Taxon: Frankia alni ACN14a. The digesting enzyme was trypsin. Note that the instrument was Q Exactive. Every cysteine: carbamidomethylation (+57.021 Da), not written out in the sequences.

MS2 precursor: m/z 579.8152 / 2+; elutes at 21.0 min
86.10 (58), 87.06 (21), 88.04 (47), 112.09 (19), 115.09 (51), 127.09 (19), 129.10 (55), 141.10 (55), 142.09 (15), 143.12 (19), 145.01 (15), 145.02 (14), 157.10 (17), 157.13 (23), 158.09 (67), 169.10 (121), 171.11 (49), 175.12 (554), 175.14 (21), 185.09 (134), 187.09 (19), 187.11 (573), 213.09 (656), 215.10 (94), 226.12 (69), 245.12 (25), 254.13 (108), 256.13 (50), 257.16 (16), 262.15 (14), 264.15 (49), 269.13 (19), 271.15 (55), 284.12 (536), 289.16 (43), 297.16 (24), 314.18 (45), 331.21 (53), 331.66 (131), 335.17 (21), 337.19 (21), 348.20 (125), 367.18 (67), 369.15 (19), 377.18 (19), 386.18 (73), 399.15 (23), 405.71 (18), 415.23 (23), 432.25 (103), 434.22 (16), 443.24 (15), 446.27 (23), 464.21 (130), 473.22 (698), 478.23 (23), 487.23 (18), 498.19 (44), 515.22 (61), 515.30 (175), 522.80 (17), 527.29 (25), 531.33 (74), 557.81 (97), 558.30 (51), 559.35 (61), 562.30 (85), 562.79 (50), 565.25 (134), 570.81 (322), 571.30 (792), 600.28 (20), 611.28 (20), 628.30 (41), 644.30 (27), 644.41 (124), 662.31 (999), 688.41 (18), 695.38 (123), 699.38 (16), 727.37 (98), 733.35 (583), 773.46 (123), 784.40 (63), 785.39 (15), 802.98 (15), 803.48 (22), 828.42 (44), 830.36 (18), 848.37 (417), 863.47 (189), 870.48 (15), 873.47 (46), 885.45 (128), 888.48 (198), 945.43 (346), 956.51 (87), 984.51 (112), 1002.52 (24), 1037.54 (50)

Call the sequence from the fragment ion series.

Charge 2+ and m/z 579.8152 put the neutral mass of the precursor at 1157.616 Da.

y ladder as read from the C-terminus, with water plus a proton (19.018) as the base:
y1 175.12: +156.10 = R
y(n) 331.21: +156.09 = a mass that would fit R, or G + V
y(n) 432.25: +101.04 = T
y(n) 531.33: +99.08 = V
y(n) 644.41: +113.08 = L/I
y(n) 773.46: +129.05 = E
y(n) 888.48: +115.02 = D
From the last y ion to the intact peptide (MH+): 270.14 = a mass that would fit N + R

b series, N-terminal residue first, counted from a proton (1.007):
b2 271.15: +270.14 = a mass that would fit N + R
b3 386.18: +115.03 = D
b4 515.22: +129.04 = E
b5 628.30: +113.08 = L/I
b6 727.37: +99.07 = V
b7 828.42: +101.05 = T
b8 885.45: +57.03 = G
b9 984.51: +99.06 = V
Whole peptide (MH+, less water) minus the last b ion: 156.10 = R

From these steps alone: [gap 270.14]DELVTGVR. Mass does not tell L from I, so L stands for either.

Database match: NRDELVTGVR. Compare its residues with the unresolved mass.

The gap of 270.14 is NR, calculated 270.144.
Peptide mass: 1157.615 Da (calculated).

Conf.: 0.99
Explained peaks:
571.30  parent-17^2+
175.12  y1
570.81  parent-18^2+
888.48  y8
885.45  b8
644.41  y6
773.46  y7
984.51  b9
254.13  b2-17
432.25  y4
727.37  b6
956.51  a9
531.33  y5
386.18  b3
158.09  y1-17
515.22  b4
86.10  Imm-L/I
271.15  b2
331.21  y3
88.04  Imm-D
314.18  y3-17
828.42  b7
498.19  b4-17
628.30  b5
415.23  y4-17
87.06  a1
611.28  b5-17
112.09  Imm-R-17
369.15  b3-17
405.71  b7-18^2+
487.23  a4
522.80  y9^2+
257.16  y2-17
434.22  b8-18^2+
870.48  y8-18
Likely interfering peptide: DVPDAPSTSDR, 2+, precursor 580.27. Ions: b2 215.10, y3 377.18, y4 478.23, y5 565.25, y6 662.31, y7 733.35, y8 848.37, y9 945.43